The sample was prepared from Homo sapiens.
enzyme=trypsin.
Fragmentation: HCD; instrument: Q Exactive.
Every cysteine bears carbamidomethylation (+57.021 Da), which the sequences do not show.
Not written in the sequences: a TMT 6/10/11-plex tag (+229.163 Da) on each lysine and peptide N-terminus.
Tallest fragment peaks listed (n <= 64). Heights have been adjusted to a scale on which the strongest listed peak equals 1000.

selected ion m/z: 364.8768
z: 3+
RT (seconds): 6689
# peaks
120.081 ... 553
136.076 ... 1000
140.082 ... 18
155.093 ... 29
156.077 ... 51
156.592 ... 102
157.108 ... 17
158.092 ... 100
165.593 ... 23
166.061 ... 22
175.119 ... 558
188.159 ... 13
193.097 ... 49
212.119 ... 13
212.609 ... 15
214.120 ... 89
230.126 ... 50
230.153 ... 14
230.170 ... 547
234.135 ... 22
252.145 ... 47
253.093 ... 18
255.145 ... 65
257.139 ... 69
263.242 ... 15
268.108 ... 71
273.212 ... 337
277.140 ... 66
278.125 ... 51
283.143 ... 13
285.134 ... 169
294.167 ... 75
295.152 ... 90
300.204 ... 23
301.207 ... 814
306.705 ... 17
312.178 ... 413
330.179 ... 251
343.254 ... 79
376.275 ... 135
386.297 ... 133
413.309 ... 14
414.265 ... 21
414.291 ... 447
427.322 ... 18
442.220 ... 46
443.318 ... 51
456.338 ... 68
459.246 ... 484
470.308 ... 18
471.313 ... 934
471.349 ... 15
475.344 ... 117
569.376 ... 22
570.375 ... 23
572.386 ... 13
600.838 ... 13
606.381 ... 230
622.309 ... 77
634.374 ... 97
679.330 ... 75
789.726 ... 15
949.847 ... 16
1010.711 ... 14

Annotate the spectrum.
y1 +R 175.119; y2 +H 312.178; y2²⁺ 156.592; y3 +F 459.246; y3²⁺ 230.126; y4 +Y 622.309; y5 +G 679.330; b1 +A 301.207; b2 +L 414.291; b3 +G 471.313; b4 +Y 634.374; y1-H2O 157.108; y1-NH3 158.092; y2-H2O 294.167; y2-NH3 295.152; y3-NH3 442.220; a1 273.212; a2 386.297; a3 443.318; a4 606.381; internal FH-CO 257.139; internal FH 285.134; imm. F 120.081; imm. Y 136.076; tag ion 230.170

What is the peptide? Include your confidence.
ALGYFHR
How sure: 99%

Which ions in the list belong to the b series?
b1, b2, b3 and b4.

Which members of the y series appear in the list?
y1, y2, y3, y4 and y5.